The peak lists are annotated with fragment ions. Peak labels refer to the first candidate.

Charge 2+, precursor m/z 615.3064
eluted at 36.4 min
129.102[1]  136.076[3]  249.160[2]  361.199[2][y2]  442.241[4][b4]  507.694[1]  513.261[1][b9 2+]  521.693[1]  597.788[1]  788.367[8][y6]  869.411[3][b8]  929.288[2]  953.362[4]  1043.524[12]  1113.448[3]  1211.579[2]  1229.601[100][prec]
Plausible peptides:
1. AVRDPNTDRW, probability 90%
Modified residues: none | Elemental formula: C52H80N18O17 | Monoisotopic mass: 1228.5949 Da | Precursor error: +2.7 ppm | Explained intensity: 79% | From protein: Complement C1r subcomponent (C1R, P00736) | Protein positions: 659-668 | Organism: Homo sapiens | Order not fixed by the main ion series: A1-D4, P5-D8

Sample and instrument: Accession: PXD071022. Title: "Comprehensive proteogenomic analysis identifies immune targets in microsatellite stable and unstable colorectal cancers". The material is from Homo sapiens. The sample: material: primary tumor tissue (colon); clinical group: colorectal adenocarcinoma; extract: HLA class I peptides (W6/32 immunoprecipitation). No digest: the peptides were measured without adding a protease. Spectra from Orbitrap Ascend.